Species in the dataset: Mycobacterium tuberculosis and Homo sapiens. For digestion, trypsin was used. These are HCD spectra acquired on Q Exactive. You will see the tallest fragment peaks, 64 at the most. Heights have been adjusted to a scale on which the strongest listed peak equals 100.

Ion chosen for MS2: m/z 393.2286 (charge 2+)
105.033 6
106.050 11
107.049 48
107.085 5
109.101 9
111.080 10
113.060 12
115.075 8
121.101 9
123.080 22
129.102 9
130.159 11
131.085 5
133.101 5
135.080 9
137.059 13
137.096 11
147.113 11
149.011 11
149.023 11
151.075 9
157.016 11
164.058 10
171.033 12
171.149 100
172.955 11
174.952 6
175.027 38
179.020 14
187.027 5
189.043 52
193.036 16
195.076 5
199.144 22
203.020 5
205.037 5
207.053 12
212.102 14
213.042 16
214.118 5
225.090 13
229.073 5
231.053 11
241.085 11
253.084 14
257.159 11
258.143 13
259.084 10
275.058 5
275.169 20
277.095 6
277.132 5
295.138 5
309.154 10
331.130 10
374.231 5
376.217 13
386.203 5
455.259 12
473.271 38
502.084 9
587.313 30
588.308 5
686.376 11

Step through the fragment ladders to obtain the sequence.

Precursor: m/z 393.2286; charge: 2+; neutral mass: 784.443 Da.

The y ladder begins at 19.018 (water plus a proton) and is read from the C-terminus:
y1 147.113: +128.095 = K
y2 275.169: +128.056 = Q
y3 376.217: +101.048 = T
y4 473.271: +97.054 = P
y5 587.313: +114.042 = N
y6 686.376: +99.063 = V
From the last y ion up to MH+: 99.07 = V

Matched peptide: VVNPTQK. Calculated mass: 784.444 Da.

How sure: confident, 99%
Explained peaks: y1-H2O = 129.102, y1 = 147.113, a2 = 171.149, b2 = 199.144, y2-H2O = 257.159, y2-NH3 = 258.143, y2 = 275.169, y3 = 376.217, y4-H2O = 455.259, y4 = 473.271, y5 = 587.313, y6 = 686.376